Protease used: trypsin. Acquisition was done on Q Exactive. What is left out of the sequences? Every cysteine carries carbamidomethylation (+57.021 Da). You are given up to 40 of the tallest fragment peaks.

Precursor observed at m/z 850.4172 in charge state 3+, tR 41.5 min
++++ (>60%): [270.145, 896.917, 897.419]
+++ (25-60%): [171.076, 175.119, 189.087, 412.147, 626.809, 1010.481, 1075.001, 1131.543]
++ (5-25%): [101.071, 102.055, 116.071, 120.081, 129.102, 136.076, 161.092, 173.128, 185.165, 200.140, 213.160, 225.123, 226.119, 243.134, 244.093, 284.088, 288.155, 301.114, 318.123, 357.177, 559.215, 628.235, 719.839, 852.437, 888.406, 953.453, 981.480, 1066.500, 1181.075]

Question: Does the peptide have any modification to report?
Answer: Nope.

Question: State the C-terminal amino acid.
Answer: The residue is arginine (R).

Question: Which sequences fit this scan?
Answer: STVLENLPQEADRDEYQLLCR
P(correct): 0.99

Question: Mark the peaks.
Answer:
immonium Q: 101.071
immonium E: 102.055
immonium Y: 136.076
a2: 161.092
b2-H2O: 171.076
y1: 175.119
internal-VL-CO: 185.165
b2: 189.087
internal-VL: 213.160
internal-LE-H2O: 225.123
internal-PQ: 226.119
internal-LE: 243.134
internal-EN: 244.093
b3-H2O: 270.145
b3: 288.155
y2-NH3: 318.123
internal-LEN: 357.177
y9++: 626.809
y11++: 719.839
y6: 852.437
y14-NH3++: 888.406
y14++: 896.917
y14++ iso1: 897.419
y15++: 953.453
y7: 981.480
y16++: 1010.481
y17++: 1075.001
y18++: 1131.543
y19++: 1181.075